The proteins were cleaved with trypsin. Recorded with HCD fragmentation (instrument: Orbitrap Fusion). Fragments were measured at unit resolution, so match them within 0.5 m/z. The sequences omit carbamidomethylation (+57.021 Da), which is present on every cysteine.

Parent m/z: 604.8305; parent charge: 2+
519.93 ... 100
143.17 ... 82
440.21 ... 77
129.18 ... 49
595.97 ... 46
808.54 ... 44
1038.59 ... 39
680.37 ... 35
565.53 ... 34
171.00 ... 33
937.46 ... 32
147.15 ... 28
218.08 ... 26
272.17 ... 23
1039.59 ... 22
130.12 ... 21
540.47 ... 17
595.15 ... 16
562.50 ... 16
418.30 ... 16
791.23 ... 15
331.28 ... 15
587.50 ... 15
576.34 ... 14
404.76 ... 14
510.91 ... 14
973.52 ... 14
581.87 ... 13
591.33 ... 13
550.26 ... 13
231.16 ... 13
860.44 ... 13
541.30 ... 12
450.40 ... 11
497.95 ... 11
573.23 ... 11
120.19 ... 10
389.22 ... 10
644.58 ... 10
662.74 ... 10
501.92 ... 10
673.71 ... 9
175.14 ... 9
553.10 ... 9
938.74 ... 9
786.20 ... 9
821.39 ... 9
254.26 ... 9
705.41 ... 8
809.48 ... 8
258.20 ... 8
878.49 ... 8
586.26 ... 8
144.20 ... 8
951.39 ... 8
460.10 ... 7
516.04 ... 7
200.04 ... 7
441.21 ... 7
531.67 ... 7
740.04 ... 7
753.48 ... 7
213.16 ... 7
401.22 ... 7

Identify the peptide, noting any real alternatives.
GITEKDFSLAK (prob. 99%)

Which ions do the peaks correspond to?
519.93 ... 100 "y9^2"
143.17 ... 82 "a2"
440.21 ... 77 "b8^2"
129.18 ... 49 "y1-H2O"
595.97 ... 46 "parent-H2O^2"
808.54 ... 44 "y7"
1038.59 ... 39 "y9"
680.37 ... 35 "y6"
565.53 ... 34 "y5"
171.00 ... 33 "b2"
937.46 ... 32 "y8"
147.15 ... 28 "y1"
218.08 ... 26 "y2"
272.17 ... 23 "b3"
1039.59 ... 22 "y9 iso1"
130.12 ... 21 "n/a"
540.47 ... 17 "n/a"
595.15 ... 16 "n/a"
562.50 ... 16 "n/a"
418.30 ... 16 "y4"
791.23 ... 15 "n/a"
331.28 ... 15 "y3"
587.50 ... 15 "n/a"
576.34 ... 14 "y10^2"
404.76 ... 14 "y7^2"
510.91 ... 14 "n/a"
973.52 ... 14 "b9-H2O"
581.87 ... 13 "n/a"
591.33 ... 13 "n/a"
550.26 ... 13 "n/a"
231.16 ... 13 "n/a"
860.44 ... 13 "b8-H2O"
541.30 ... 12 "n/a"
450.40 ... 11 "n/a"
497.95 ... 11 "n/a"
573.23 ... 11 "n/a"
120.19 ... 10 "imm F"
389.22 ... 10 "n/a"
644.58 ... 10 "n/a"
662.74 ... 10 "n/a"
501.92 ... 10 "n/a"
673.71 ... 9 "n/a"
175.14 ... 9 "n/a"
553.10 ... 9 "n/a"
938.74 ... 9 "n/a"
786.20 ... 9 "n/a"
821.39 ... 9 "n/a"
254.26 ... 9 "b3-H2O"
705.41 ... 8 "n/a"
809.48 ... 8 "y7 iso1"
258.20 ... 8 "n/a"
878.49 ... 8 "b8"
586.26 ... 8 "n/a"
144.20 ... 8 "n/a"
951.39 ... 8 "n/a"
460.10 ... 7 "n/a"
516.04 ... 7 "n/a"
200.04 ... 7 "y2-H2O"
441.21 ... 7 "n/a"
531.67 ... 7 "n/a"
740.04 ... 7 "n/a"
753.48 ... 7 "n/a"
213.16 ... 7 "n/a"
401.22 ... 7 "n/a"

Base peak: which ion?
m/z 519.93 is labelled y9^2, which refers to the last 9 residues (TEKDFSLAK), charge 2+.

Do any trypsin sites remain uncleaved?
It contains 1, located after K5.

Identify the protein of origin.
4a-hydroxytetrahydrobiopterin dehydratase (KEC54_10235, A0AAX3WLW1), residues 82 to 92 (shared; other genes: 2).